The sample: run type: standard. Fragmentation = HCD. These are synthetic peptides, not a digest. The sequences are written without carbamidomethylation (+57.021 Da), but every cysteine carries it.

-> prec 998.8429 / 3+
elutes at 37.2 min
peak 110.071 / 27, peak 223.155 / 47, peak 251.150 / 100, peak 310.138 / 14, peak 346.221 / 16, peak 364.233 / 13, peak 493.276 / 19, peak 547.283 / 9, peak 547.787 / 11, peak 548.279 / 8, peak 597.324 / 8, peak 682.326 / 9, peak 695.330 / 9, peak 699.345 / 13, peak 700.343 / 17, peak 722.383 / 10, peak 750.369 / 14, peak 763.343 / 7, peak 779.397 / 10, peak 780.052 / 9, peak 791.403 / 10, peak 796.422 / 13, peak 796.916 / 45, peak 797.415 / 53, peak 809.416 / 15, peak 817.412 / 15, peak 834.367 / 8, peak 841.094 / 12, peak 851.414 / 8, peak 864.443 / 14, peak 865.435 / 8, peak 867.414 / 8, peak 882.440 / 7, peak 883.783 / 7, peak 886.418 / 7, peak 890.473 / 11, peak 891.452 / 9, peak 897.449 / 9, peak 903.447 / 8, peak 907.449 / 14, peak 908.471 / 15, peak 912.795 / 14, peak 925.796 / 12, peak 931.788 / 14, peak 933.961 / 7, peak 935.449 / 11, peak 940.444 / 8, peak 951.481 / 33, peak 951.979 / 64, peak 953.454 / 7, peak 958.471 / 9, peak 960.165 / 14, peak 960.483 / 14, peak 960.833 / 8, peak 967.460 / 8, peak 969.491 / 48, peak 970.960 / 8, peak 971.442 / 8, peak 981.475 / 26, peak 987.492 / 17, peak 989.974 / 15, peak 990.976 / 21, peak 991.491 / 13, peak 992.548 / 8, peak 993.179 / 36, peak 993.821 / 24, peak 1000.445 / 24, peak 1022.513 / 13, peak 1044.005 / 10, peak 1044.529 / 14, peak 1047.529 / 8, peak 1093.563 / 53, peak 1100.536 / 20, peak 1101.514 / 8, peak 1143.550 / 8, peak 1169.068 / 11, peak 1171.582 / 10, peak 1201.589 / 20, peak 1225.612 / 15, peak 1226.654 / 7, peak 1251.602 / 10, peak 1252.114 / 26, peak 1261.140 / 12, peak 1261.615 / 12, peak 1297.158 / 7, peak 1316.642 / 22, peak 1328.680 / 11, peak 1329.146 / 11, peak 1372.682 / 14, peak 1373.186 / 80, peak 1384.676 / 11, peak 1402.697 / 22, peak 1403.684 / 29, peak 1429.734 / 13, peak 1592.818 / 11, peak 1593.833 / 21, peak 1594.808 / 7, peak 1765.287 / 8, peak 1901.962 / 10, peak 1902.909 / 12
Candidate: HLLETGASVNAPPDPCKQSPVHLAAGSGLA (very likely, 90%)
PTMs: only the fixed ones
Elemental formula: C129H208N38O42S
Cleavages seen: 13 of 29
Measured neutral mass: 2993.507 Da
Stretches of unproven order: H1-L2, T5-A7, P12-D14, C16-Q18, P20-V21, H22-A30
Ions assigned: 110.071 is imm. H, 223.155 is a2+, 251.150 is b2+, 310.138 is int. PPD, 346.221 is b3-H2O+, 364.233 is b3+, 493.276 is b4+, 547.283 is b11++, 547.787 is b11++ iso1, 722.383 is b7+, 750.369 is b15++, 791.403 is b8-H2O+, 796.422 is y9+, 796.916 is y16++, 797.415 is y16++ iso1, 809.416 is b8+, 890.473 is b9-H2O+, 908.471 is b9+, 951.481 is y19++, 951.979 is y19++ iso1, 958.471 is b18++, 992.548 is y11+, 993.179 is p-NH3+++, 1022.513 is b10+, 1044.005 is y21++, 1093.563 is b11+, 1251.602 is y26++, 1252.114 is b24-NH3++, 1372.682 is y28++, 1384.676 is b14-H2O+, 1402.697 is b14+, 1592.818 is y16+, 1901.962 is y19+